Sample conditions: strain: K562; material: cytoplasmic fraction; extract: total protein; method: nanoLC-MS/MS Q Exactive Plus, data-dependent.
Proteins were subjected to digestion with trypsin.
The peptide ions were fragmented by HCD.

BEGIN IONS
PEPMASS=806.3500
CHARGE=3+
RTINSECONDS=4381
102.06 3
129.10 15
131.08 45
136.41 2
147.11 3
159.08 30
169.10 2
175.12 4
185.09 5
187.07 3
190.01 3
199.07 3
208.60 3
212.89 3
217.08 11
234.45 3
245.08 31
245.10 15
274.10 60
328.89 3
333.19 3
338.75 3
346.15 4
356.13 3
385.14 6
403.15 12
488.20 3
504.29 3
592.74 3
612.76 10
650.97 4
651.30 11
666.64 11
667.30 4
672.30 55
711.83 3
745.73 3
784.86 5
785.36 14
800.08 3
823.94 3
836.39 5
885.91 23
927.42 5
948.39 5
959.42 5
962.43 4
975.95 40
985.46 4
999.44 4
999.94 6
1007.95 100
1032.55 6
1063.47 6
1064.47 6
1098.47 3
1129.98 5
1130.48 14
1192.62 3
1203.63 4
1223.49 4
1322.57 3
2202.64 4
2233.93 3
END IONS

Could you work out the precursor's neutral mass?
2416.028 Da, from (m/z − 1.00728) × 3.

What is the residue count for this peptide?
Number of residues: 20.

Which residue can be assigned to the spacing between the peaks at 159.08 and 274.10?
Delta = 115.02; match: aspartate (D) (residue mass 115.03).

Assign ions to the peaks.
147.11 = y1, 333.19 = y2, 1063.47 = y8, 1223.49 = y9, 1322.57 = y10, 784.86 = y12^2+, 885.91 = y14^2+, 959.42 = y15^2+, 1007.95 = y16^2+, 1129.98 = y18^2+, 159.08 = b2, 274.10 = b3, 403.15 = b4, 129.10 = y1-18, 927.42 = y15-64^2+, 975.95 = y16-64^2+, 999.44 = y16-17^2+, 385.14 = b4-18, 131.08 = a2, 187.07 = int AD, 217.08 = int DE-28, 245.08 = int DE, 245.10 = int PM[Oxidation], 346.15 = int PM[Oxidation]T, 102.06 = immonium E, 999.94 = y16-17^2+ isotope, 1064.47 = y8 isotope, 1130.48 = y18^2+ isotope

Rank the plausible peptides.
#1 SADEPM[Oxidation]TTFVVC[Carbamidomethyl]NEC[Carbamidomethyl]GNRWK (99%)

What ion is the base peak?
For m/z 1007.95, the assignment is y16^2+: the last 16 residues (PMTTFVVCNECGNRWK), charge 2+.

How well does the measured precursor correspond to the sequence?
We calculate m/z 806.3488, so the error is +1.5 ppm.